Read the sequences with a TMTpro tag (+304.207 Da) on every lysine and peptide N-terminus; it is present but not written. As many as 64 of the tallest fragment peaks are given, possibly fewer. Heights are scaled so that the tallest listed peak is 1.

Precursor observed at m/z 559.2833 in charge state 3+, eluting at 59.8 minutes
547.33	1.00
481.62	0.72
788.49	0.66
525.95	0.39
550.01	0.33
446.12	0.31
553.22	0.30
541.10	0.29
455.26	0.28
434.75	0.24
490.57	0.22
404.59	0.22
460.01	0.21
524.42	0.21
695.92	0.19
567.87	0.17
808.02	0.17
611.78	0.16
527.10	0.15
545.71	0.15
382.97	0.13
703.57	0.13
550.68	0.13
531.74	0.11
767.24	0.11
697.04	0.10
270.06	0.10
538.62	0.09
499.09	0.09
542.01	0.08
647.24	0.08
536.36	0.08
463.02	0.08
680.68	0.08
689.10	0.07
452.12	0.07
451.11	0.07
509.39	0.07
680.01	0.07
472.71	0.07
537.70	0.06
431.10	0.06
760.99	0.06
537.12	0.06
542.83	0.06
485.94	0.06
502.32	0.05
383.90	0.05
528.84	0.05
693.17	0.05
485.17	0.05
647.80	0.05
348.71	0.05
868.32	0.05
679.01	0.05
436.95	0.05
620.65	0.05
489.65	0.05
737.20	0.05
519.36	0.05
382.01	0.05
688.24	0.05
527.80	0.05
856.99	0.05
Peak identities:
- 382.97: y3
- 567.87: y5
- 695.92: y6
- 767.24: y7
- 434.75: y8²⁺
- 680.01: b3
- 737.20: b4
- 808.02: b5
- 455.26: b6²⁺
- 490.57: b7²⁺
- 611.78: b9²⁺
- 647.24: b10²⁺
- 703.57: b11²⁺
- 550.01: y5-H2O
- 446.12: b6-H2O²⁺
- 481.62: b7-H2O²⁺
- 545.71: b8-H2O²⁺
- 553.22: prec-H2O³⁺
- 697.04: y6 isotope
Likeliest peptide: M(ox)IDGATAQNALNH (prob. 0.99)
Share of listed intensity explained: 41%
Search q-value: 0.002
Peptide ends: one end was not made by the enzyme
Stretches of unproven order: M1-D3, N12-H13

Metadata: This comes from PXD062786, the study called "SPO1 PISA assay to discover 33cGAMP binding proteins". Source organism: Bacillus phage SPO1. Experimental condition: material: phage-infected cell lysate; extract: soluble protein after heat treatment (PISA); multiplexed conditions: buffer control, 3′3′-cGAMP 200 µM, 3′3′-cGG 200 µM; heat gradient 48–58 °C. The proteins had been digested by trypsin. The peptide ions were fragmented by CID; the mass spectrometer was Orbitrap Eclipse. Fragments were measured at unit resolution, so match them within 0.5 m/z.